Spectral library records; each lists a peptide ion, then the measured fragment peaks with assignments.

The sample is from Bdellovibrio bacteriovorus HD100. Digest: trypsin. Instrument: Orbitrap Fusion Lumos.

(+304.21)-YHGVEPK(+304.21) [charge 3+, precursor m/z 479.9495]
110.071 32 imm(H)
205.198 8
223.064 15
226.810 21
226.826 100
229.695 8
250.428 8
274.691 14 y2++
299.061 25
301.059 49
303.173 27 b2++
305.215 27 whole tag
331.682 46 b3++
355.071 20
357.067 60
388.287 14
451.319 43 y1
468.278 37 b1
519.811 10
548.372 41 y2
629.433 8
639.322 19
639.830 20
641.886 12
659.402 9 y3-H2O
662.361 14 b3
745.406 14
782.520 9
951.910 10
1045.024 10
1116.508 9
1117.515 22
1119.521 18
Conf.: 95%

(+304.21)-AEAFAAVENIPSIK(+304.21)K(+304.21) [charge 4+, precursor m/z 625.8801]
120.080 9 imm(F)
225.042 2
226.082 3 internal-EN-H2O
226.815 5
226.831 3
229.118 2 internal-VE
239.094 4
241.092 2
244.092 4 internal-EN
295.102 2
299.061 3
343.160 3 internal-VEN
355.069 6
362.204 16
376.253 2 b1
388.288 2
394.270 5 y5+++
397.220 2
397.722 35
429.087 1
433.240 19
442.315 6 y2++
450.316 2
451.320 12 y1
482.774 6
483.284 2
483.795 2
498.859 4 y3++
505.293 4 b2
542.373 7 y4++
576.331 21 b3
590.398 9
590.900 100 y5++
596.842 4
622.354 2
647.444 4 y6++
650.414 3
660.857 3
663.840 2
681.380 1
681.881 1
695.400 2 a4
704.461 4 y7++
722.488 3
723.400 22 b4
730.475 3 internal-PSIK(+304.21)
738.851 4
760.474 2 y8-NH3++
768.983 4 y8++
794.437 22 b5
835.574 1
864.478 3
865.473 35 b6
883.628 1 y2
922.602 2
964.540 6 b7
1002.632 1
1018.654 2
1019.656 24
1025.672 9
1093.587 3 b8
1180.792 3 y5
1207.626 4 b9
1375.823 1
Conf.: 99%

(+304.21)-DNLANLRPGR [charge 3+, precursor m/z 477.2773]
175.119 67 y1
221.084 9
225.042 12
226.042 9
226.821 56
239.094 14
240.094 12
289.133 12
296.102 14
299.060 8
299.691 11 y5++
300.062 17
305.213 13 whole tag
306.159 97
312.166 17 y3-NH3
329.192 63 y3
356.711 8 y6++
364.241 8
370.121 9
376.252 20
390.302 7
418.299 19
420.241 27 b1
445.274 65
448.774 8 y8++
451.319 13
468.265 16 y4-NH3
497.282 10 y9-NH3++
505.795 97 y9++
517.364 7
519.344 22
534.283 56 b2
556.318 8
561.327 6
581.349 15 y5-NH3
599.829 6
626.331 21
634.843 80
635.344 100
637.353 35
637.855 44
638.353 47
647.367 24 b3
648.388 79
695.391 39 y6-NH3
728.409 21
766.429 39 y7-NH3
775.377 16
792.404 96
793.403 98
797.419 81
799.420 81
820.405 7
825.415 8
827.423 11
832.450 8 b5
854.487 10
879.508 8 y8-NH3
940.497 9
993.554 14 y9-NH3
1108.595 8
1112.580 9
1328.823 4
1442.245 5
Conf.: 99%

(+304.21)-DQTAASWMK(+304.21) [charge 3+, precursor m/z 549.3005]
159.091 58 imm(W)
211.086 3
226.814 16
226.830 12
228.113 3
230.170 9
233.180 7
246.123 10 internal-SW-CO
256.108 3 internal-SW-H2O
274.118 9 internal-SW
302.174 6
305.214 22 whole tag
316.172 36
325.177 9
351.690 24
360.696 6
376.208 10 y3-NH3++
388.286 10
389.290 18
420.240 21 b1
429.242 4
437.269 5
450.316 6
451.320 100 y1
461.306 3
462.308 4
523.763 7
531.365 5
567.349 4
581.357 6
582.359 91 y2
605.320 5 y8-NH3++
621.353 4 a3
631.335 31 b3-H2O
649.347 39 b3
675.360 2
680.432 3
692.392 5 a4
702.369 6 b4-H2O
720.383 35 b4
720.457 3
745.264 3
763.426 5 a5
768.436 13 y3
791.419 27 b5
850.459 6 a6
855.473 6 y4
859.442 3
860.441 36 b6-H2O
860.538 3
878.454 25 b6
926.512 4 y5
935.531 2
936.528 11
938.538 6
939.544 7
941.553 8
942.549 17
1155.995 2
1648.837 2
Conf.: 99%